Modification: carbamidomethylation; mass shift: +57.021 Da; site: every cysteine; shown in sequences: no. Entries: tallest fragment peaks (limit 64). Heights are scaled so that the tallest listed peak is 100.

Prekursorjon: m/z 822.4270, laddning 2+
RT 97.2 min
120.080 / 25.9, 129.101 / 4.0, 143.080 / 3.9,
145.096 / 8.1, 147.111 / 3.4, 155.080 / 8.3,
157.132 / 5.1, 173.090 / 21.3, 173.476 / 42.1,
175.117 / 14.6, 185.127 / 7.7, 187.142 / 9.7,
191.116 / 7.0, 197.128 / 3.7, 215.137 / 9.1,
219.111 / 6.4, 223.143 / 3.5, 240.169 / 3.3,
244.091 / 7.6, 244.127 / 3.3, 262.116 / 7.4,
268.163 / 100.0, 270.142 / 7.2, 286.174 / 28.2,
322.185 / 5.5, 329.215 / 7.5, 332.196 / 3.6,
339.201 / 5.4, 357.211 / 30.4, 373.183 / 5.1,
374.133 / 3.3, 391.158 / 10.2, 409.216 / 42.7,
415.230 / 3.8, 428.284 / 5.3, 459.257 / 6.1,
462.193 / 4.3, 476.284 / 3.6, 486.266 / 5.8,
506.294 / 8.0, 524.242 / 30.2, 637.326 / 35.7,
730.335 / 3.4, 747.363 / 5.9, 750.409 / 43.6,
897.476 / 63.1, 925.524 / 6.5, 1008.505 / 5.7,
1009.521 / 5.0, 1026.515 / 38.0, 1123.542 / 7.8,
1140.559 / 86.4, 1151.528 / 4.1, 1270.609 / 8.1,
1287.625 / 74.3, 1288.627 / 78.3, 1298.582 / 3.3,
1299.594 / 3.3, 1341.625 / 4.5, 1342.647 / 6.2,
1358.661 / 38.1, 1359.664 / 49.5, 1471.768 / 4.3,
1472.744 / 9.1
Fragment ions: y1 +R at 175.117, y2 +F at 322.185, y3 +S at 409.216, y4 +D at 524.242, y5 +L at 637.326, y6 +L at 750.409, y7 +F at 897.476, y8 +E at 1026.515, y9 +N at 1140.559, y10 +F at 1287.625, y11 +A at 1358.661, b2 +AT at 173.090, b3 +L at 286.174, b4 +A at 357.211, b7 +FNE at 747.363, y8-18 at 1008.505, y9-17 at 1123.542, y10-17 at 1270.609, y11-17 at 1341.625, b2-18 at 155.080, b3-18 at 268.163, b4-18 at 339.201, b5-18 at 486.266, b7-17 at 730.335, a2 at 145.096, a4 at 329.215, int. LA-28 at 157.132, int. LA at 185.127, int. TL-28 at 187.142, int. AF-28 at 191.116, int. TL-18 at 197.128, int. TL at 215.137, int. AF at 219.111, int. NE at 244.091, int. FN at 262.116, int. LAF at 332.196, int. FNE at 391.158, int. AFNE at 462.193, imm(F) at 120.080, y10 isotope at 1288.627, y11 isotope at 1359.664
Peptide candidates:
1. ATLAFNEFLLDSFR	99%
Formula: C77H114N18O22
Calculated monoisotopic mass: 1642.8355 Da
Matched intensity: 87%
Cleavages seen: 12 of 13
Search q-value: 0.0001
Neutral mass: 1642.839 Da
Order taken from the database: A1-T2

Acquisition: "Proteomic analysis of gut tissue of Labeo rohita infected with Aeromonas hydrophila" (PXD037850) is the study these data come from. Taxonomy: Labeo rohita. Conditions of this sample: material: intestine tissue; treatment: vehicle (PBS injection); time: 48 hours post infection. Proteolysis was carried out with trypsin. Acquired on Orbitrap Fusion with HCD.